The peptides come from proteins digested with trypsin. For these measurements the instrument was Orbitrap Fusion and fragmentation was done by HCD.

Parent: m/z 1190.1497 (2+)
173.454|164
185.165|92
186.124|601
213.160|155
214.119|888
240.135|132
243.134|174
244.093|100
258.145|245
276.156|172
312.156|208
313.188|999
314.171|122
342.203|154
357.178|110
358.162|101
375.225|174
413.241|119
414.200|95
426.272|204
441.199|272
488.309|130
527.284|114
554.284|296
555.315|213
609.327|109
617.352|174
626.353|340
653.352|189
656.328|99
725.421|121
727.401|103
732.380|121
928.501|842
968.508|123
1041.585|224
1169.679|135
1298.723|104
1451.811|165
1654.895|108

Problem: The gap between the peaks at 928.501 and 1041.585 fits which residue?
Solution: The difference is 113.084, which corresponds to leucine or isoleucine (L/I), residue mass 113.084.

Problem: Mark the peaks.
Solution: y_2 276.156, y_3 375.225, y_4 488.309, y_5 617.352, y_6 732.380, y_8 928.501, y_9 1041.585, y_10 1169.679, y_11 1298.723, y_14 1654.895, b_2 214.119, b_3 313.188, b_4 426.272, b_5 555.315, b_6 626.353, b_7 725.421, b_9 968.508, b_13 1451.811, y_2-H2O 258.145, b_6-NH3 609.327, a_2 186.124, int(VL-CO) 185.165, int(VL) 213.160, int(LE) 243.134, int(NE) 244.093, int(PVD) 312.156, int(LEA) 314.171, int(VLE) 342.203, int(NEL) 357.178, int(DEL) 358.162, int(VLEA) 413.241, int(EAVN) 414.200, int(PVDE) 441.199, int(PVDEL) 554.284, int(PVDELV) 653.352

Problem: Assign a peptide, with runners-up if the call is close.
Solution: NVVLEAVNELEKLPVDELVEK
Est. probability: 90%